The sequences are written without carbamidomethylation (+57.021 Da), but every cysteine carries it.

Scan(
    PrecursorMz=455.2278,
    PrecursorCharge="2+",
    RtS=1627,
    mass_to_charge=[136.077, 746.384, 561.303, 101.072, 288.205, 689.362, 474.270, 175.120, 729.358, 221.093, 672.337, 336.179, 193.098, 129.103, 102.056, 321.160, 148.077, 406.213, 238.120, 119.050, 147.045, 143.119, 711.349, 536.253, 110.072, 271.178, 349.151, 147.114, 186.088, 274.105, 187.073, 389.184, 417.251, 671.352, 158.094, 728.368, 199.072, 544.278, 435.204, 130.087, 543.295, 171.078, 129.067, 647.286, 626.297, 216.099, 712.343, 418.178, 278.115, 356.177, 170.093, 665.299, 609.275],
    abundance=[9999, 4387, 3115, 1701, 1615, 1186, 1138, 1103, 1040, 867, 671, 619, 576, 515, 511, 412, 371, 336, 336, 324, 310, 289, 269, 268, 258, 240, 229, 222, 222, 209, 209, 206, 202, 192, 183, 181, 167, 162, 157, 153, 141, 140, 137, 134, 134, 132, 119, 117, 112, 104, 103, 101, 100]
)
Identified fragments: 101.072 [Imm-Q], 102.056 [Imm-E], 136.077 [Imm-Y], 158.094 [y1-NH3], 175.120 [y1], 186.088 [int. GQ], 187.073 [int. GE], 193.098 [a2], 216.099 [int. QS], 221.093 [b2], 271.178 [y2-NH3], 274.105 [int. SGE], 288.205 [y2], 321.160 [a3], 336.179 [y6-H2O++], 349.151 [b3], 417.251 [y3], 418.178 [b4-H2O], 474.270 [y4], 543.295 [y5-H2O], 544.278 [y5-NH3], 561.303 [y5], 671.352 [y6-H2O], 672.337 [y6-NH3], 689.362 [y6], 728.368 [y7-H2O], 729.358 [y7-NH3], 746.384 [y7]
Assignment: YGQSGEIR
Assignment confidence: almost certain
Theoretical neutral mass: 908.4352 Da
Explained intensity: 85%
Cleavages seen: 7 of 7
Measured neutral mass: 908.441 Da

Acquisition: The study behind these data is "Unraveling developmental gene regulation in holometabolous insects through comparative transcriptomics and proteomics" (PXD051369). The sample originates from Bombyx mori. Sample details: material: whole animal; time: egg, freshly laid (white); stage: egg. Protease: trypsin. How were the spectra acquired? On Orbitrap Exploris 480, using HCD.